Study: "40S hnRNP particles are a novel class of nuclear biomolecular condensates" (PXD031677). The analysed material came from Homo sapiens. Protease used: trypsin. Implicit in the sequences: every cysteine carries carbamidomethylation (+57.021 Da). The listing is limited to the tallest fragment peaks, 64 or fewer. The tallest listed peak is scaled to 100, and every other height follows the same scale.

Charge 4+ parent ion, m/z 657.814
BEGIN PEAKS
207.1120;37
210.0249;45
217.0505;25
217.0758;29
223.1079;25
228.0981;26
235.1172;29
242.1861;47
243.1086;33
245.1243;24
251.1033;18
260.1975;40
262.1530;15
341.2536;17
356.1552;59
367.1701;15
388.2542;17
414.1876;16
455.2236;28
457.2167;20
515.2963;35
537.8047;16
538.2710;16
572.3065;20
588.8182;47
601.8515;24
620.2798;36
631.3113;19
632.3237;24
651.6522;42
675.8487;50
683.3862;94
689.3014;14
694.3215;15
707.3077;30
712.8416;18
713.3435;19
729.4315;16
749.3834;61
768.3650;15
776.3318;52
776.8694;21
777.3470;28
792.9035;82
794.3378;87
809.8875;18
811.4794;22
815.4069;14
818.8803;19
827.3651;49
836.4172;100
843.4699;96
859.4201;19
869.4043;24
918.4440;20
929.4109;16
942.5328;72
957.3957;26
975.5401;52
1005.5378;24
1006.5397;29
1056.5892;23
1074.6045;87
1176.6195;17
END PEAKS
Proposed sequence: GRENYSSYSSFSSPHMKPAPVGSR
Estimated probability: 99%
Modifications: none
Theoretical neutral mass: 2627.2187 Da
Backbone bonds with an ion: 15 of 23
Species: Homo sapiens
Explained peaks:
BEGIN PEAKS
207.1120;37 <none>
210.0249;45 <none>
217.0505;25 <none>
217.0758;29 <none>
223.1079;25 <YS-CO internal>
228.0981;26 <none>
235.1172;29 <PH internal>
242.1861;47 <none>
243.1086;33 <none>
245.1243;24 <y2-NH3>
251.1033;18 <YS internal>
260.1975;40 <none>
262.1530;15 <y2>
341.2536;17 <none>
356.1552;59 <none>
367.1701;15 <none>
388.2542;17 <none>
414.1876;16 <none>
455.2236;28 <none>
457.2167;20 <b4>
515.2963;35 <y5>
537.8047;16 <none>
538.2710;16 <none>
572.3065;20 <none>
588.8182;47 <y11 2+>
601.8515;24 <none>
620.2798;36 <b5>
631.3113;19 <none>
632.3237;24 <y12 2+>
651.6522;42 <none>
675.8487;50 <y13 2+>
683.3862;94 <y7>
689.3014;14 <b6-H2O>
694.3215;15 <none>
707.3077;30 <b6>
712.8416;18 <none>
713.3435;19 <none>
729.4315;16 <none>
749.3834;61 <y14 2+>
768.3650;15 <none>
776.3318;52 <b7-H2O>
776.8694;21 <none>
777.3470;28 <none>
792.9035;82 <y15 2+>
794.3378;87 <b7>
809.8875;18 <none>
811.4794;22 <y8>
815.4069;14 <none>
818.8803;19 <none>
827.3651;49 <none>
836.4172;100 <y16 2+>
843.4699;96 <none>
859.4201;19 <none>
869.4043;24 <none>
918.4440;20 <none>
929.4109;16 <a8>
942.5328;72 <y9>
957.3957;26 <b8>
975.5401;52 <none>
1005.5378;24 <none>
1006.5397;29 <none>
1056.5892;23 <none>
1074.6045;87 <none>
1176.6195;17 <y11>
END PEAKS